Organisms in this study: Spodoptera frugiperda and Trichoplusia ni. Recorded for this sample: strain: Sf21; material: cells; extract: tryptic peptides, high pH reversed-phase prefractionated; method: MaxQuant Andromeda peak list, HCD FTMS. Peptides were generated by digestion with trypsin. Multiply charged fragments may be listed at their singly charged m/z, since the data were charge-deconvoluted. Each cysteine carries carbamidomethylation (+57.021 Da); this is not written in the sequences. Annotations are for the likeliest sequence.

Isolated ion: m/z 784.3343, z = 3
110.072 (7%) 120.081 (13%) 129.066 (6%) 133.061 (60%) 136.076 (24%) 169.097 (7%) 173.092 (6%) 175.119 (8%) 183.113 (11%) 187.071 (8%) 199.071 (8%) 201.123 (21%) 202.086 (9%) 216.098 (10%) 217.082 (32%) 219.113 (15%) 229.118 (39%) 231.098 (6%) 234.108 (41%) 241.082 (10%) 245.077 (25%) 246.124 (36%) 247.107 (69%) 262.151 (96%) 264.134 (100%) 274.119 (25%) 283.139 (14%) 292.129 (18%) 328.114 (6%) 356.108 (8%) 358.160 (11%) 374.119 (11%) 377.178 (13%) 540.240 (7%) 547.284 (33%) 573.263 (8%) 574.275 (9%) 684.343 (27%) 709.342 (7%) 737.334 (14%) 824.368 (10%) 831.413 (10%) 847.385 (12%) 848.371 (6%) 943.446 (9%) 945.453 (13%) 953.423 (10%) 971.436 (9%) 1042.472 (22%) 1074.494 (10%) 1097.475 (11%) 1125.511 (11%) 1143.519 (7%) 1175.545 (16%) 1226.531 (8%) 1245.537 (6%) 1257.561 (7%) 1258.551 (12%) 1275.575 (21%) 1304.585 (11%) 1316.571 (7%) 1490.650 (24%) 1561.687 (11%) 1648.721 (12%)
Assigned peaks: 175.12 y1 +R, 262.15 y2 +S, 377.18 y3 +D, 547.28 y5 +GI, 684.34 y6 +H, 831.41 y7 +F, 945.45 y8 +N, 1074.49 y9 +E, 1175.55 y10 +T, 1304.59 y11 +E, 1490.65 y13 +GE, 1561.69 y14 +A, 1648.72 y15 +S, 229.12 b2 +ID, 358.16 b3 +E, 201.12 a2, 216.10 int(SAG), 356.11 int(DEE-H2O), 374.12 int(DEE), 110.07 imm. H, 120.08 imm. F
Top hit: IDEEDTSAGEETENFHGIDSR 0.99
PTMs: none | Monoisotopic mass: 2349.9833 Da | Precursor mass error: -1.0 ppm | Intensity explained: 35% | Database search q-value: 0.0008 | Observed mass: 2349.981 Da